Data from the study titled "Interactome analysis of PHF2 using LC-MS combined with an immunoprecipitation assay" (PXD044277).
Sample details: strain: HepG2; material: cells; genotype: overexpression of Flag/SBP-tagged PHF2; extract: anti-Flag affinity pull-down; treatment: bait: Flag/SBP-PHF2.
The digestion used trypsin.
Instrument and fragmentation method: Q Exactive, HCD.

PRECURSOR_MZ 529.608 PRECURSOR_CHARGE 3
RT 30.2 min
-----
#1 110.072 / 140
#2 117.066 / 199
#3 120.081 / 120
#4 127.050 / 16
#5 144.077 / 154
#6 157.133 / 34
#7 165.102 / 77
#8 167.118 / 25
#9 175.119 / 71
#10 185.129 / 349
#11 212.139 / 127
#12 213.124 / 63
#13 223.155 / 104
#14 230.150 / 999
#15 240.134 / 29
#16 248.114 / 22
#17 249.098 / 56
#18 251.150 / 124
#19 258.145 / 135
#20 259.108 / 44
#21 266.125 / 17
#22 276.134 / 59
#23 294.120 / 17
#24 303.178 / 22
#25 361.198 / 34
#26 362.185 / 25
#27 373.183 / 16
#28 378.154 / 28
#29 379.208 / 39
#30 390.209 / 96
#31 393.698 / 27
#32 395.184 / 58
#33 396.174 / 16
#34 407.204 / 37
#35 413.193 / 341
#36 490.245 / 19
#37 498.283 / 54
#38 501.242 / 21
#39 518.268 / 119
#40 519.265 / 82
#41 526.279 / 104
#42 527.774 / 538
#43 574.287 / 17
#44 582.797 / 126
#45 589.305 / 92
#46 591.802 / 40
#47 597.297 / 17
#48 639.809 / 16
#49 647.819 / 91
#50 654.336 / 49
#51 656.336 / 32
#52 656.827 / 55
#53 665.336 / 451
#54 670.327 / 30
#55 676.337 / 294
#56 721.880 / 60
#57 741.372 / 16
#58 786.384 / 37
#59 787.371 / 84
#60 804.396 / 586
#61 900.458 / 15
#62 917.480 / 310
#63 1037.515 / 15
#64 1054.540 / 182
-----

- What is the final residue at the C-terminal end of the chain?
  Arginine (R).

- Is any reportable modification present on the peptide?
  The answer is yes: carbamidomethylation on the N-terminus.

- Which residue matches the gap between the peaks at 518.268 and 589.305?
  The spacing of 71.037 matches alanine (A), whose residue mass is 71.037.

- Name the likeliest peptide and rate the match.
  [+57.0215]-SIFQHIQSAQSQR
Confidence: 85%

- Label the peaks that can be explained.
  175.119 y1, 303.178 y2, 390.209 y3, 518.268 y4, 589.305 y5, 676.337 y6, 804.396 y7, 917.480 y8, 1054.540 y9, 527.774 y9 2+, 591.802 y10 2+, 665.336 y11 2+, 721.880 y12 2+, 258.145 b2, 670.327 b5, 373.183 y3-NH3, 501.242 y4-NH3, 786.384 y7-H2O, 787.371 y7-NH3, 393.698 y7-H2O 2+, 900.458 y8-NH3, 1037.515 y9-NH3, 519.265 y9-NH3 2+, 582.797 y10-H2O 2+, 656.336 y11-H2O 2+, 656.827 y11-NH3 2+, 240.134 b2-H2O, 117.066 a1, 230.150 a2, 223.155 internal-HI-CO, 251.150 internal-HI, 266.125 internal-QH, 276.134 internal-FQ, 379.208 internal-QHI, 413.193 internal-FQH, 526.279 internal-IFQH, 110.072 Imm-H, 120.081 Imm-F